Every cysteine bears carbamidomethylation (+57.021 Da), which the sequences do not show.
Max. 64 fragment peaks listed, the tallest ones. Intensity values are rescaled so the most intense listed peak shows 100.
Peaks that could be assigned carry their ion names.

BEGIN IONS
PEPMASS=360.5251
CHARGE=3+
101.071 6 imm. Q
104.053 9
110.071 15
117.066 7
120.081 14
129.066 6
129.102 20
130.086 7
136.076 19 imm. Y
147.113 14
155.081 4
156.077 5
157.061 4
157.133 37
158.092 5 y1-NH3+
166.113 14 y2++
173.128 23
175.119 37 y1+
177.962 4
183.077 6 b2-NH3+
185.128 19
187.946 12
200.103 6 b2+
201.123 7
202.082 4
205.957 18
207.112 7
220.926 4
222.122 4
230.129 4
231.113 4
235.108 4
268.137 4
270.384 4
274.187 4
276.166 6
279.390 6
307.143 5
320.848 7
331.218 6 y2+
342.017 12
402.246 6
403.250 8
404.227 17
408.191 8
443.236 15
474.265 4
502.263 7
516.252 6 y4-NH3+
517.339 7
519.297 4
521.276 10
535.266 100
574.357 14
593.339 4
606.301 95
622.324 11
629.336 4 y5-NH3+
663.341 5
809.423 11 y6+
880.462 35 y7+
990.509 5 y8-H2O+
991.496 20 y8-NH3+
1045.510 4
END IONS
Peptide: AQAYISDRR 95%
Elemental formula: C45H74N16O15 | Calculated monoisotopic mass: 1078.5520 Da | Precursor mass error: +1.4 ppm | Bonds covered: 4 of 8 | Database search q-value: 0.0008 | Measured neutral mass: 1078.553 Da | Residues the ladder does not order: A1-Q2, Y4-D7

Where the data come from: enzyme=trypsin. Where isotope peaks gave a fragment's charge, it was converted to its singly charged m/z.